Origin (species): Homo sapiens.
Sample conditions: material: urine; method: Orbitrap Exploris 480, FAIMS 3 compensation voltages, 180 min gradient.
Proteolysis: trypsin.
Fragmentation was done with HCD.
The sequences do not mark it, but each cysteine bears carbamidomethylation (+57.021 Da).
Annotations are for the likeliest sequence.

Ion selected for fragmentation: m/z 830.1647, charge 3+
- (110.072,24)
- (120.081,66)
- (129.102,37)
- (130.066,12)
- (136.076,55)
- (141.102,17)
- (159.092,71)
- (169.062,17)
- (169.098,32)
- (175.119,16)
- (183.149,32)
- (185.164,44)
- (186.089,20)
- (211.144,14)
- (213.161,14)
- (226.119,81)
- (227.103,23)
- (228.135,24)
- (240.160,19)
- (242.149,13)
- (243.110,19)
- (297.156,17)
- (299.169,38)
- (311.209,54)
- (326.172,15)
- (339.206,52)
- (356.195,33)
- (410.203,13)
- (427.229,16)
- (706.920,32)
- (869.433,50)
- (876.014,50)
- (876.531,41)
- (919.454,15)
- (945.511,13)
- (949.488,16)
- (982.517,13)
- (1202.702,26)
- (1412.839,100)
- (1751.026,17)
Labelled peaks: 1202.702 -> y(11); 1412.839 -> y(13); 706.920 -> y(13)++; 1751.026 -> y(17); 876.014 -> y(17)++; 213.161 -> b(2); 129.102 -> y(1)-H2O; 185.164 -> a(2); 226.119 -> internal PAG; 242.149 -> internal AGL; 299.169 -> internal NLA; 326.172 -> internal PLN[+0.9840]; 356.195 -> internal IQN; 427.229 -> internal QNLA
Suggested sequence: VIQNLAVPAGLPLN[+0.9840]ETTLAALLKK - 0.50
Precursor neutral mass: 2487.472 Da